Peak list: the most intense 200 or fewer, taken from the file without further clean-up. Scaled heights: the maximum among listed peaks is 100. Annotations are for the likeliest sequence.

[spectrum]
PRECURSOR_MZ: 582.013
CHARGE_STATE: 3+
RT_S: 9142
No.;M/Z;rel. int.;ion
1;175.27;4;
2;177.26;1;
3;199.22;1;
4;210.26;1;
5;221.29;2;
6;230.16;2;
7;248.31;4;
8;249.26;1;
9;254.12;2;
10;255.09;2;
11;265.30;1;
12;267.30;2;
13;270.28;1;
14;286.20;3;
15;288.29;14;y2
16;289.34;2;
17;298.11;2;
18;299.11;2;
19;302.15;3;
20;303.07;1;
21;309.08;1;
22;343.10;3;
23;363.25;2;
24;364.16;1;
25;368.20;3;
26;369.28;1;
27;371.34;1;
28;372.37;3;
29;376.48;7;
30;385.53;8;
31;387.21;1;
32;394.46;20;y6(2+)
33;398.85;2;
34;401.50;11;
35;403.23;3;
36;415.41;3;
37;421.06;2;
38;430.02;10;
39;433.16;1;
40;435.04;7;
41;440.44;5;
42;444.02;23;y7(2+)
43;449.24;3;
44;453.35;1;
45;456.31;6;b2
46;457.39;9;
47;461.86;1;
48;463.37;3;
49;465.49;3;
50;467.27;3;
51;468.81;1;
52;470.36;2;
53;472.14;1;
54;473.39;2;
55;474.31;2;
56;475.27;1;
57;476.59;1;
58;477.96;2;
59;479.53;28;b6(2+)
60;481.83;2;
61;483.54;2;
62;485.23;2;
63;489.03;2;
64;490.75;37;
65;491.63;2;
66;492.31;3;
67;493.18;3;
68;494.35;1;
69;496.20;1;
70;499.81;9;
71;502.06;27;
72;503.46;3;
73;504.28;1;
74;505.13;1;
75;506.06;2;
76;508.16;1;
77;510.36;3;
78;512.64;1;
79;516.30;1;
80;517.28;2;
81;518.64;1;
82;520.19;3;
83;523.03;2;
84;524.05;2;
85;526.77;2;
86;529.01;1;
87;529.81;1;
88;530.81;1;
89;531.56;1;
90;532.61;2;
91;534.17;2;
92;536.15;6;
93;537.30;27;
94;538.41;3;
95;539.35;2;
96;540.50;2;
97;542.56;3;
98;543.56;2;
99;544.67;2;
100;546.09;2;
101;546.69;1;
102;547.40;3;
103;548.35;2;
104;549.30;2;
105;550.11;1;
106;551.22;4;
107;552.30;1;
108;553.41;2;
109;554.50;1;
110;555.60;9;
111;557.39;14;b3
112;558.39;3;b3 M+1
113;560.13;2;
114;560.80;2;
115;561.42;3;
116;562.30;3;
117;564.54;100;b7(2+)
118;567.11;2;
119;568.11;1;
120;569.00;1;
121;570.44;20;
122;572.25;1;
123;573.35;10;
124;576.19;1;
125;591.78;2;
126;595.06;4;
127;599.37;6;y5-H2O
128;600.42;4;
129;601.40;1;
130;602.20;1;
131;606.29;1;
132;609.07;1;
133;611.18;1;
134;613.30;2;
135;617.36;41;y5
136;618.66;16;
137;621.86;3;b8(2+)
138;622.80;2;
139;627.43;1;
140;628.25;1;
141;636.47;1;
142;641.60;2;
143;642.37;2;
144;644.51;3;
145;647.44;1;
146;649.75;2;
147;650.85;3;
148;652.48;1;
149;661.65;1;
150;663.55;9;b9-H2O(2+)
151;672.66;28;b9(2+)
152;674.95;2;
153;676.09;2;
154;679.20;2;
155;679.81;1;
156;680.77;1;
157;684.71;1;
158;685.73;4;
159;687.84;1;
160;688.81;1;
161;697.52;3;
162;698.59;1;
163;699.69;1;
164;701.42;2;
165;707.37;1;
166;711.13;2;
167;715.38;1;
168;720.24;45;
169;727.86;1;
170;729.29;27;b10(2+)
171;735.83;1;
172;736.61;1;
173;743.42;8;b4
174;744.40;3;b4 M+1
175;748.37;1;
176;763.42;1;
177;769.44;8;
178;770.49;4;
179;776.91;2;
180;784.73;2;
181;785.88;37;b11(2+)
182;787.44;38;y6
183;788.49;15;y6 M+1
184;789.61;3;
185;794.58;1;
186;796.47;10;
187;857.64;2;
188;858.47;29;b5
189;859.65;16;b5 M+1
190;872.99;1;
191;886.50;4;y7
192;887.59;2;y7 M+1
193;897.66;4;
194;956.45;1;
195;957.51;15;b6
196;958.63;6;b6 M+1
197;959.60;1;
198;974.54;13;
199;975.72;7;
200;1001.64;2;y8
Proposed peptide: [TMT6plex]-LLTWDVK[Acetyl]DTLLR - very high, 99%
Molecular formula: C78[13C]4H135N18[15N]O22
Calculated monoisotopic mass: 1743.0134 Da
Cleavages seen: 10 of 11
Protein: Haloacid dehalogenase-like hydrolase domain-containing protein 3 (HDHD3, Q9BSH5)
Taxon: Homo sapiens
Residues whose order the peaks leave open: L1-L2

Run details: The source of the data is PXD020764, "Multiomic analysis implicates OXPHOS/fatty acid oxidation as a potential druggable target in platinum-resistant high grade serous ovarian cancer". Derived from Homo sapiens. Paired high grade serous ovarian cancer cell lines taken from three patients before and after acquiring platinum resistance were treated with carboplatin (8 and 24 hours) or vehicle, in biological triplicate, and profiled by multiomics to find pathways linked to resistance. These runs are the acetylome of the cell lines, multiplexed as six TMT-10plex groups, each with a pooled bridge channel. The sample: material: cells; health: high grade serous ovarian cancer; extract: acetyl-lysine peptide enrichment (acetylome); multiplexed conditions: cell line pairs (platinum-sensitive and resistant), carboplatin 8 h, 24 h or vehicle, plus bridge channel. Enzyme: trypsin. Tandem mass spectra were obtained on Orbitrap Fusion by means of CID fragmentation. Expect fragment mass errors of up to 0.5 m/z.